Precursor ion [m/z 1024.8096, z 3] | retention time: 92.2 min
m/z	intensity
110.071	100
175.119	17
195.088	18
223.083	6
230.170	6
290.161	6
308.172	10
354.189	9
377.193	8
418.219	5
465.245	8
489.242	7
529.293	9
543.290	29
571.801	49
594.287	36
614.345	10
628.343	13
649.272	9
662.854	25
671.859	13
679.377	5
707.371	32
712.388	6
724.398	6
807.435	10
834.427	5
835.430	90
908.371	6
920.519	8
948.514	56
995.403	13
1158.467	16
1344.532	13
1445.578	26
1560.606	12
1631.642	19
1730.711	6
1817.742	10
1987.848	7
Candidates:
* (+304.21)-C(+57.02)ELQIHGLSVADTGEYSC(+57.02)VC(+57.02)GQER (confidence 99%)
Molecular formula: C120[13C]7H203N35[15N]2O45S3
Precursor mass error: -0.1 ppm
Bonds covered: 19 of 23
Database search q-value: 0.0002
Source protein: Obscurin (OBSCN, Q5VST9)
Protein's organism: Homo sapiens
Observed mass: 3071.407 Da
Explained peaks:
110.071	100	H immonium
175.119	17	y1+
195.088	18	HG internal
223.083	6	n/a
230.170	6	n/a
290.161	6	n/a
308.172	10	IHG internal
354.189	9	n/a
377.193	8	n/a
418.219	5	n/a
465.245	8	b1+
489.242	7	y4+
529.293	9	n/a
543.290	29	b6++
571.801	49	b7++
594.287	36	b2+
614.345	10	n/a
628.343	13	b8++
649.272	9	y5+
662.854	25	b9-H2O++
671.859	13	b9++
679.377	5	a3+
707.371	32	b3+
712.388	6	b10-H2O++
724.398	6	n/a
807.435	10	a4+
834.427	5	n/a
835.430	90	b4+
908.371	6	y7+
920.519	8	a5+
948.514	56	b5+
995.403	13	y8+
1158.467	16	y9+
1344.532	13	y11+
1445.578	26	y12+
1560.606	12	y13+
1631.642	19	y14+
1730.711	6	y15+
1817.742	10	y16+
1987.848	7	y18+

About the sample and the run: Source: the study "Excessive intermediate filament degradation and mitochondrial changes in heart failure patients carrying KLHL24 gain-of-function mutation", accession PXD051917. The sample comes from Homo sapiens. Proteolysis was carried out with trypsin. Instrument and fragmentation method: Orbitrap Exploris 480, HCD.